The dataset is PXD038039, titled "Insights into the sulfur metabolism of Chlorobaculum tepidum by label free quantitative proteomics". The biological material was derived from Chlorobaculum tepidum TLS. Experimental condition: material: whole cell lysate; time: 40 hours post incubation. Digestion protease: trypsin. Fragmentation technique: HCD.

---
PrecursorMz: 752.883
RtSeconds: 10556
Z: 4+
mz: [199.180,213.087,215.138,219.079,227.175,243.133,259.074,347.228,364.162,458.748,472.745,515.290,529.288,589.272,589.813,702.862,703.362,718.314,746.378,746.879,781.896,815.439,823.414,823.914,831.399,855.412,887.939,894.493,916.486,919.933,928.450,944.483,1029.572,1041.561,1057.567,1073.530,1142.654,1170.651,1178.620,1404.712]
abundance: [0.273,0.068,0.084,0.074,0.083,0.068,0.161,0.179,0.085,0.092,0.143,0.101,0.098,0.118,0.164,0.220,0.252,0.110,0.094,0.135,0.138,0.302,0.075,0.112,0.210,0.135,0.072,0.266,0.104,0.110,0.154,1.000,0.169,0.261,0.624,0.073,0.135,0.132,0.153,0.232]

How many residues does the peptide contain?
It contains 26 residues.

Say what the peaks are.
347.228 → y3 +SLK
894.493 → y8
1041.561 → y9 +F
1178.620 → y10 +H
589.813 → y10^2+
1404.712 → y12 +PE
702.862 → y12^2+
746.378 → y13^2+ +S
781.896 → y14^2+ +A
855.412 → y15^2+ +M[Oxidation]
919.933 → y16^2+ +E
227.175 → b2 +LL
815.439 → b7
944.483 → b8 +E
472.745 → b8^2+
1057.567 → b9 +L
529.288 → b9^2+
1170.651 → b10 +L
823.414 → y15-CH4SO^2+
887.939 → y16-CH4SO^2+
199.180 → a2
916.486 → a8
1029.572 → a9
1142.654 → a10
213.087 → internal PD
215.138 → internal EL-CO
219.079 → internal M[Oxidation]A
243.133 → internal EL
364.162 → internal PEH
703.362 → y12^2+ isotope
746.879 → y13^2+ isotope
823.914 → y15-CH4SO^2+ isotope

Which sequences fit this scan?
LLGRYPDELLEM[Oxidation]ASPEHFGTEFLSLK
Chance of being right: 0.99